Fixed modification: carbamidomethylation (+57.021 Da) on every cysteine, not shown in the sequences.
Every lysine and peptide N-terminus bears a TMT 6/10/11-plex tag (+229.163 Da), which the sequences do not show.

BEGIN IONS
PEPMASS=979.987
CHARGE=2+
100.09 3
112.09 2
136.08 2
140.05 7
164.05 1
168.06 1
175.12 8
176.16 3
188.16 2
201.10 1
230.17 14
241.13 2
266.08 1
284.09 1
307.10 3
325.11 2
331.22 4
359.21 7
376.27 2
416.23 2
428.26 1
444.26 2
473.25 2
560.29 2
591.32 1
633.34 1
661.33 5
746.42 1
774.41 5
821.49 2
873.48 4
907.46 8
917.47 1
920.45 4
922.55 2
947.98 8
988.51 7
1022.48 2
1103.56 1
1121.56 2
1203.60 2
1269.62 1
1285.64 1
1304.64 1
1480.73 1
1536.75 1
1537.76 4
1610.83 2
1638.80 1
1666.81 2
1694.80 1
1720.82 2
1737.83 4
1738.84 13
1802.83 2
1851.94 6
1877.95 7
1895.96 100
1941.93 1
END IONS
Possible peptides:
* EGGSTIVDNTTYGIM[+15.9949]R, probability 0.99
Bond coverage: 11 of 15
Source protein: Phosphotriesterase-related protein (v1g177083, A7RFA1)
Taxon: Nematostella vectensis
Neutral mass: 1957.959 Da
Order not fixed by the main ion series: N9-T10, Y12-M15
Ions assigned:
  230.17 whole tag
  175.12 y1
  907.46 y8-CH4SO
  947.98 precursor-CH4SO++
  988.51 b8
  359.21 b1
  661.33 b5
  774.41 b6
  331.22 a1
  873.48 b7
  136.08 Imm-Y
  1022.48 y9-CH4SO
  473.25 b3
  560.29 b4
  1121.56 y10-CH4SO
  416.23 b2
  1203.60 b10
  112.09 Imm-R-NH3
  746.42 a6
  1536.75 y15-CH4SO
  428.26 y4-CH4SO
  633.34 a5
  591.32 y5-CH4SO
  1304.64 b11

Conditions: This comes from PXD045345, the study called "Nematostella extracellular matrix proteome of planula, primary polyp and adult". The material is from Nematostella vectensis. Sample details: material: decellularized mesoglea (extracellular matrix). Digestion was done with trypsin. Run on Q Exactive.